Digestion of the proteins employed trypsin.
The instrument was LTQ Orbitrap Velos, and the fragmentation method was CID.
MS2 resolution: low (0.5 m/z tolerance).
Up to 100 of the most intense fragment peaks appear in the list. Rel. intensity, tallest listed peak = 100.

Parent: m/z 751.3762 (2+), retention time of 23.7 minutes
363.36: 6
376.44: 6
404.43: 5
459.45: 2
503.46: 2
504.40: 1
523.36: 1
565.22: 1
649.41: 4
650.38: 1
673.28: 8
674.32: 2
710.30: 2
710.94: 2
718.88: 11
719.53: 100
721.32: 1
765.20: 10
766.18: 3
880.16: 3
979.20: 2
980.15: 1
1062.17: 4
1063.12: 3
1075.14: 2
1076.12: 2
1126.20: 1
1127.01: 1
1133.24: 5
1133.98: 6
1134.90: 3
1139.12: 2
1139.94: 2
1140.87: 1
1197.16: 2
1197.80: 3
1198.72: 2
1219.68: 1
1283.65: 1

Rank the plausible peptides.
1) (itraq8)-AM(ox)VDSLSDTSR - 0.99

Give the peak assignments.
b_4-H2O at 719.53, y_7 at 765.20, y_7 isotope at 766.18, y_8 at 880.16, y_9 at 979.20, y_9 isotope at 980.15

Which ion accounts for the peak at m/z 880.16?
Identity of m/z 880.16: y_8 - the last 8 residues (DSLSDTSR), charge 1+.